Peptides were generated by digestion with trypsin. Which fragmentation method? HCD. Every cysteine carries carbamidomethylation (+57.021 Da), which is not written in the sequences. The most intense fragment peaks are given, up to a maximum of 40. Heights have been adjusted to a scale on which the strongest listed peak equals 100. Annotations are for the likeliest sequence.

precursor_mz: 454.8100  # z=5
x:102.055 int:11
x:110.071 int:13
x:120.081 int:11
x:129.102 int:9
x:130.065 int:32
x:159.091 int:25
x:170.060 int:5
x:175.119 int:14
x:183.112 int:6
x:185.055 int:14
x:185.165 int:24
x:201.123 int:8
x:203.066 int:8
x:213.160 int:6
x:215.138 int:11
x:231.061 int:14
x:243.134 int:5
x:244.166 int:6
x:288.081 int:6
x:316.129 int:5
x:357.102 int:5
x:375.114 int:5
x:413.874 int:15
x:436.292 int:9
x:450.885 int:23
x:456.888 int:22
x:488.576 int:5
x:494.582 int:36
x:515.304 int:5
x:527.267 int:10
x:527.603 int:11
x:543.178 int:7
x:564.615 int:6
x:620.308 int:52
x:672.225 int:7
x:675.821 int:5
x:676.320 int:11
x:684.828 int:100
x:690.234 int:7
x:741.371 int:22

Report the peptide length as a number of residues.
19 amino acid residues.

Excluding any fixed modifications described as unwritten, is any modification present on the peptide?
None to report.

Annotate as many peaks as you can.
684.828  y11^2+
620.308  y10^2+
494.582  y12^3+
159.091  imm. W
185.165  int. VI-CO
456.888  y11^3+
741.371  y12^2+
413.874  y10^3+
175.119  y1
231.061  b2
110.071  imm. H
102.055  imm. E
676.320  y11-NH3^2+
215.138  int. IE-CO
527.603  y13^3+
527.267  y4
203.066  a2
543.178  b5-H2O
690.234  b6
672.225  b6-H2O
288.081  b3
213.160  int. VI
375.114  b4
675.821  y11-H2O^2+
243.134  int. IE
357.102  b4-H2O
316.129  int. WE

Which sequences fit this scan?
* DDGSWEVIEGYRAQHSQHR (0.99)

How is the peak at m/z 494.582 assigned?
m/z 494.582 = y12^3+; the last 12 residues (IEGYRAQHSQHR), charge 3+.

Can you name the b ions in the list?
b2, b3, b4 and b6.

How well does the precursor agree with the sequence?
Since the calculated m/z is 454.8125, the error works out to -5.5 ppm.

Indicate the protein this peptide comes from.
Glutamate dehydrogenase 2, mitochondrial (GLUD2, P49448), residues 125 to 143; it is shared, with other genes numbering 1.